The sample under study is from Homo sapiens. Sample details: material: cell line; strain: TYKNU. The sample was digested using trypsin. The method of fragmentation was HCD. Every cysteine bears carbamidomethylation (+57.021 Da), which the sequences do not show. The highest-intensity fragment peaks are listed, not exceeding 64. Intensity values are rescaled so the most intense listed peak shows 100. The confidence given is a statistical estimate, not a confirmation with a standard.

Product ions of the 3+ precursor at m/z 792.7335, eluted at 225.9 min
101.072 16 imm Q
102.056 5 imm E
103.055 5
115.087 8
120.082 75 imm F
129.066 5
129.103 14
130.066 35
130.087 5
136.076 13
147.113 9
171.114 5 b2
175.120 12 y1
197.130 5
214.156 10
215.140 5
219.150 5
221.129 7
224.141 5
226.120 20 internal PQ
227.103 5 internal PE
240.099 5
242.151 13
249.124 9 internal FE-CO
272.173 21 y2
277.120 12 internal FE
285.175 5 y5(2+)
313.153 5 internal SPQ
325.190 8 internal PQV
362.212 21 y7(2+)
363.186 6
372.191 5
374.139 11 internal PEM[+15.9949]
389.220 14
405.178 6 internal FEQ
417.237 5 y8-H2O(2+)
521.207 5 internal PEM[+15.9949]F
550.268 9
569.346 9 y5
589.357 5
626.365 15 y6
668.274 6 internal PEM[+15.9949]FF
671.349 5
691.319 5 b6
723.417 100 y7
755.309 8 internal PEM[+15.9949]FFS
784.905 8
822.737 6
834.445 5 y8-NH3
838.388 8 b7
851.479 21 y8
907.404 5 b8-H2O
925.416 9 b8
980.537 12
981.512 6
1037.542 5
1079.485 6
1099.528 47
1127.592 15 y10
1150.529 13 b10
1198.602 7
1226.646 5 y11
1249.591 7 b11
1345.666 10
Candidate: VAPEM[+15.9949]FFSPQVFEQPGPSIPR [0.99]
Molecular formula: C110H162N26O31S; Theoretical neutral mass: 2375.1620 Da; Error: +7.0 ppm; Cleavages seen: 12 of 20; Source protein: Actin-like protein 8 (ACTL8, Q9H568); Taxon: Homo sapiens; Observed mass: 2375.179 Da; Stretches of unproven order: V1-A2, P3-F6, P9-Q10, F12-E13, P17-I19